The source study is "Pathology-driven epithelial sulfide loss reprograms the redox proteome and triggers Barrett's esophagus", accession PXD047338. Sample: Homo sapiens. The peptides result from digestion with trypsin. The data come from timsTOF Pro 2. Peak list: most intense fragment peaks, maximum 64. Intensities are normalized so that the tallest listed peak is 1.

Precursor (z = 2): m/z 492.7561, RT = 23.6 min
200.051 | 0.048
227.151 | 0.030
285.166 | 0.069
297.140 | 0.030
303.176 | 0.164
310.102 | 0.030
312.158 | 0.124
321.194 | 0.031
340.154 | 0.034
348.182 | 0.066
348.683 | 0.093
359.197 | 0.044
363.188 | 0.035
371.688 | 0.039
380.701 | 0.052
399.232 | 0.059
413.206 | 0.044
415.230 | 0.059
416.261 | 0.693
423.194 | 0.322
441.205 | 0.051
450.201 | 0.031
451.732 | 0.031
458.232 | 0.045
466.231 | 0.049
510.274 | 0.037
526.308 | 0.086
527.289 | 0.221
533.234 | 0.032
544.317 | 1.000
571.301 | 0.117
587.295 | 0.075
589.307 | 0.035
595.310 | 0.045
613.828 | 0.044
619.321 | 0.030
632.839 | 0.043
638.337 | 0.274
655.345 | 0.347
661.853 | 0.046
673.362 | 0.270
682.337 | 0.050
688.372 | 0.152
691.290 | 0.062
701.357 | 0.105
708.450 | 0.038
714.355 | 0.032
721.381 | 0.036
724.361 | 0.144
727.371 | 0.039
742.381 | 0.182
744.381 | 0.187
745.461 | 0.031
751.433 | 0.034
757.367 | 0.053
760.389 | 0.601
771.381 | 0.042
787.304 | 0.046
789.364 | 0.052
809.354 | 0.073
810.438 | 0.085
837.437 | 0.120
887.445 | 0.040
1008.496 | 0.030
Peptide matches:
#1 (-17.03)-QLSEQLQR (low)
#2 (-17.03)-QLESQLQR (very low)
These differ by one swap of neighbours.
Measured neutral mass: 983.498 Da
Matched peaks for the first candidate:
mz,ion
544.32,y4
416.26,y3
760.39,y6
655.35,y5-H2O
423.19,b4-H2O
673.36,y5
527.29,y4-NH3
742.38,y6-H2O
303.18,y2
312.16,b3
526.31,y4-H2O
285.17,y2-H2O
399.23,y3-NH3
380.70,y6^2
441.21,b4
682.34,b6